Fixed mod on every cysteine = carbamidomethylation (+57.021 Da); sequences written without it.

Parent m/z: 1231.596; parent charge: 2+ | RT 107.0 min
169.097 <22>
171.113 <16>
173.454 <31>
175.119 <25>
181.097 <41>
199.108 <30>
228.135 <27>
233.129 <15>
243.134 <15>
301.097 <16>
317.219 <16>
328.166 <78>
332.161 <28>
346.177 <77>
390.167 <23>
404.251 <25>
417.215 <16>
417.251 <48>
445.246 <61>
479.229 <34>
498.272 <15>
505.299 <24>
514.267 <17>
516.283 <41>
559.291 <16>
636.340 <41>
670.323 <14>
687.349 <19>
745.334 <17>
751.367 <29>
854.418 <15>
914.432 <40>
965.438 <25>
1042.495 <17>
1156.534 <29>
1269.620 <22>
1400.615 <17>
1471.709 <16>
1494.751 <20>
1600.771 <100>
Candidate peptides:
- PTFVACSVPAYLNQYDMTSGLK - 0.99
PTMs: only the fixed ones
Chemical formula: C110H168N26O34S2
Calculated monoisotopic mass: 2461.1658 Da
Bond coverage: 14 of 21
Protein match: Pyruvate synthase (nifJ, D5RD18)
Species: Fusobacterium nucleatum
Observed mass: 2461.177 Da
Order taken from the database: P1-T2, C6-V8, P9-Y11, G20-K22
Assigned peaks:
  317.219 y3 +GLK
  404.251 y4 +S
  505.299 y5 +T
  636.340 y6 +M
  751.367 y7 +D
  914.432 y8 +Y
  1042.495 y9 +Q
  1156.534 y10 +N
  1269.620 y11 +L
  1600.771 y14 +PAY
  199.108 b2 +PT
  346.177 b3 +F
  445.246 b4 +V
  516.283 b5 +A
  965.438 y17-NH3^2+
  181.097 b2-H2O
  328.166 b3-H2O
  498.272 b5-H2O
  745.334 b7-H2O
  171.113 a2
  417.251 a4
  169.097 internal PA
  228.135 internal LN
  332.161 internal PAY
  559.291 internal PAYLN
  687.349 internal PAYLNQ

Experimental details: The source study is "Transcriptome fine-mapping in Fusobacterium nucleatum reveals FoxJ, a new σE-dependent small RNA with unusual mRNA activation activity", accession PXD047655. The analysed material came from Fusobacterium nucleatum subsp. nucleatum ATCC 23726. Sample conditions: strain: ATCC 23726; material: cells; genome: NZ_CP028109.1. Protein cleavage by trypsin. Precursors were fragmented using HCD; instrument: Orbitrap Fusion.